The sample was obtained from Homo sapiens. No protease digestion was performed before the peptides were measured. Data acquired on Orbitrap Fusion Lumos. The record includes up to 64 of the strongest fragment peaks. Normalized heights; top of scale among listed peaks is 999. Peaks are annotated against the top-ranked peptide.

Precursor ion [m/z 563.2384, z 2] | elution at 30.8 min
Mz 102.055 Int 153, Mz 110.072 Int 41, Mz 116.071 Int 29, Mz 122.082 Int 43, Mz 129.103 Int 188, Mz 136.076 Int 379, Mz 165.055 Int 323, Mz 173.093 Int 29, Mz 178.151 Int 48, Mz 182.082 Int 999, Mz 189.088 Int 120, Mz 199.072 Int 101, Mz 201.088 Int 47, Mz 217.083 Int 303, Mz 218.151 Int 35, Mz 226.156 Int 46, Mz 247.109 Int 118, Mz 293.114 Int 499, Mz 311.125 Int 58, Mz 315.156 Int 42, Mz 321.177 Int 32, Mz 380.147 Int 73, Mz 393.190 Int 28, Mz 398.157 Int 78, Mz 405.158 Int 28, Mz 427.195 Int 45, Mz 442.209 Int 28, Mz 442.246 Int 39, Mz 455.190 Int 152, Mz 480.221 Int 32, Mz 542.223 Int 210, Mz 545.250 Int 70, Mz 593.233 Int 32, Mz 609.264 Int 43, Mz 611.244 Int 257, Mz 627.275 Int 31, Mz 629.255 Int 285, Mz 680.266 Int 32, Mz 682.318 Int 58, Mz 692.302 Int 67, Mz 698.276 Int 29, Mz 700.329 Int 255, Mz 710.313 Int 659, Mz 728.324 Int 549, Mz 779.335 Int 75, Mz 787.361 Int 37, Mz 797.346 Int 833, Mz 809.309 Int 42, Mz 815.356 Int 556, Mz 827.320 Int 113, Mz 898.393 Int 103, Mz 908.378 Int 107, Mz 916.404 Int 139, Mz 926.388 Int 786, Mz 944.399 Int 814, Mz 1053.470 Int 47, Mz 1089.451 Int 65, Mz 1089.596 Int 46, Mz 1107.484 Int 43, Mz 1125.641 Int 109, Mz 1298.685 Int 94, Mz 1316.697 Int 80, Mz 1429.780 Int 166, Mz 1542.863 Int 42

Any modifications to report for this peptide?
None.

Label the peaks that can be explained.
102.055 -> E immonium, 110.072 -> H immonium, 136.076 -> Y immonium, 182.082 -> y1, 189.088 -> b2, 199.072 -> int. SE-H2O, 217.083 -> int. SE, 293.114 -> y2-H2O, 311.125 -> y2, 380.147 -> y3-H2O, 398.157 -> y3, 427.195 -> a4, 455.190 -> b4, 542.223 -> b5, 611.244 -> b6-H2O, 629.255 -> b6, 700.329 -> a7, 710.313 -> b7-H2O, 728.324 -> b7, 787.361 -> a8, 797.346 -> b8-H2O, 815.356 -> b8, 916.404 -> a9, 926.388 -> b9-H2O, 944.399 -> b9

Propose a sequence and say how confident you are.
STEHSSVSEY (99%)

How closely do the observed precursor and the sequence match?
Compared with the calculated m/z (563.2384), the error amounts to 0.0 ppm.

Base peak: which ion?
The ion y1 accounts for m/z 182.082: the last residue (Y), charge 1+.

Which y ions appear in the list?
y1, y2 and y3.